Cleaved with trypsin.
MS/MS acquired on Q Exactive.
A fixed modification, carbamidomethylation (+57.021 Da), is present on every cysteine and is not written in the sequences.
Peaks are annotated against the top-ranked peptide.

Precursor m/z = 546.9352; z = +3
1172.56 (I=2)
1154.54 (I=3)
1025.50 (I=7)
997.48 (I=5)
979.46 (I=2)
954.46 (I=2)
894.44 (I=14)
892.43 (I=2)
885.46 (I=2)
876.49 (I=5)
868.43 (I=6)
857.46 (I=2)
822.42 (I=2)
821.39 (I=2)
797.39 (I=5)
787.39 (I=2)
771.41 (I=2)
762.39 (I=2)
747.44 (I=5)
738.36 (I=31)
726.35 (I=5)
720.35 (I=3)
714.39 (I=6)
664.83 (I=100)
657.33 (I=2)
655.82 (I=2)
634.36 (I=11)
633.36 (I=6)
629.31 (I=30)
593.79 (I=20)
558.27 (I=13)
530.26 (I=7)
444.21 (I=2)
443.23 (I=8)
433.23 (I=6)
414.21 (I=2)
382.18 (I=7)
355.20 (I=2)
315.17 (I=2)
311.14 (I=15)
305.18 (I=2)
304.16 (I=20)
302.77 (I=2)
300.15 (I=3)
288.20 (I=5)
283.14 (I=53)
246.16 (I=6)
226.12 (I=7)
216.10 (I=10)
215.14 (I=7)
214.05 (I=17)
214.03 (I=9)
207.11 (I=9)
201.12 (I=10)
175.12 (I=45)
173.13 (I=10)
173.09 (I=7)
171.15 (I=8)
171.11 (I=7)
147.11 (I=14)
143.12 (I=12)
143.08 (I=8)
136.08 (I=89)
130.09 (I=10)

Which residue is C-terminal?
R, arginine.

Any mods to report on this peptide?
No reportable modification.

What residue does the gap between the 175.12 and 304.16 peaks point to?
With a residue mass of 129.04, glutamate (E) matches the gap of 129.04.

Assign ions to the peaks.
175.12 -> y1 | 304.16 -> y2 | 530.26 -> y4 | 885.46 -> y8 | 443.23 -> y8++ | 558.27 -> y10++ | 593.79 -> y11++ | 629.31 -> y12++ | 664.83 -> y13++ | 738.36 -> y14++ | 311.14 -> b2 | 382.18 -> b3 | 726.35 -> y6-NH3 | 797.39 -> y7-NH3 | 868.43 -> y8-NH3 | 655.82 -> y13-H2O++ | 283.14 -> a2 | 143.08 -> internal AA | 173.09 -> internal AT | 315.17 -> internal AAAT | 136.08 -> imm. Y

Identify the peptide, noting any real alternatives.
YFAAATEAAGRPEER
Confidence: 99%